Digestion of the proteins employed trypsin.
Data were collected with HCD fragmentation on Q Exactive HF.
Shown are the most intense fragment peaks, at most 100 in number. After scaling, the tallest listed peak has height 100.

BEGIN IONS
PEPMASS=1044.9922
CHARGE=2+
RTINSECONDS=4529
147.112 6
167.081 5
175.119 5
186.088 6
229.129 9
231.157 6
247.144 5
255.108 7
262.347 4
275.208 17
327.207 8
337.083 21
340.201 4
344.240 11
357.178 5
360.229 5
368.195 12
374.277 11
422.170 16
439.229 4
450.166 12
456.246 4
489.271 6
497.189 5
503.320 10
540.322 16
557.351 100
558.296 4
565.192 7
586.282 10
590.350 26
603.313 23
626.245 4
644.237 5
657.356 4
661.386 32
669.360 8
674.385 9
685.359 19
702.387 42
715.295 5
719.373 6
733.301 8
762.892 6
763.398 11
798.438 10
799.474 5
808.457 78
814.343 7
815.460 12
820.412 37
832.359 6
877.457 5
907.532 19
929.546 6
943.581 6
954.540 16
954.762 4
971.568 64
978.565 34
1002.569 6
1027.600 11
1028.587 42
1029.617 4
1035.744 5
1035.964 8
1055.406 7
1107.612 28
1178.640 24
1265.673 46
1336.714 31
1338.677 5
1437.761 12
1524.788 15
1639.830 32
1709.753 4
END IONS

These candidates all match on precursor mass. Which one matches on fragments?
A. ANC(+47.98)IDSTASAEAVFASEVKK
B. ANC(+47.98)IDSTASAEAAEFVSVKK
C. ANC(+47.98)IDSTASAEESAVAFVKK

Best fit: A

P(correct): 90%
Labelled peaks:
| m/z | ion |
|---|---|
| 147.112 | y1 |
| 186.088 | b2 |
| 247.144 | int. VF |
| 275.208 | y2 |
| 337.083 | b3 |
| 374.277 | y3 |
| 422.170 | a4 |
| 450.166 | b4 |
| 503.320 | y4 |
| 565.192 | b5 |
| 590.350 | y5 |
| 661.386 | y6 |
| 719.373 | y14^2+ |
| 762.892 | y15^2+ |
| 763.398 | y15^2+ M+1 |
| 808.457 | y7 |
| 820.412 | y16^2+ |
| 907.532 | y8 |
| 978.565 | y9 |
| 1107.612 | y10 |
| 1178.640 | y11 |
| 1265.673 | y12 |
| 1336.714 | y13 |
| 1437.761 | y14 |
| 1524.788 | y15 |
| 1639.830 | y16 |